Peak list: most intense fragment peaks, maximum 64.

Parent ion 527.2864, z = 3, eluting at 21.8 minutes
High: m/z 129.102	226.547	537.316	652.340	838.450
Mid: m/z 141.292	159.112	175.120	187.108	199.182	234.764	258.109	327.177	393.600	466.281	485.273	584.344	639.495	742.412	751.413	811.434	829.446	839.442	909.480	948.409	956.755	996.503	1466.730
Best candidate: KQEVVSASVDAYKR
ID confidence: secure
Monoisotopic mass: 1578.8366 Da; Precursor mass error: +0.5 ppm; Intensity explained: 58%; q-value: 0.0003; Order not shown by the fragments: K1-V4, Y12-K13
Peak identities: y1 (175.12), y3 (466.28), y4 (537.32), y5 (652.34), y6 (751.41), y7 (838.45), y8 (909.48), y9 (996.50), b4 (485.27), b5 (584.34), b7 (742.41), b8 (829.45), b8-H2O (811.43), int(VS-CO) (159.11), int(VS) (187.11), int(QE) (258.11)

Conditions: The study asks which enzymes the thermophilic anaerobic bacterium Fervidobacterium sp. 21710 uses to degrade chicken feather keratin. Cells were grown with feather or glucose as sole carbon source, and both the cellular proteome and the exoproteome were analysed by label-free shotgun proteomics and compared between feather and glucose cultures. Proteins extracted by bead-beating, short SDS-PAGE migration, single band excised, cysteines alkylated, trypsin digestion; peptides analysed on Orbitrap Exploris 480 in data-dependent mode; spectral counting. The sample was digested using trypsin. Which instrument? Orbitrap Exploris 480.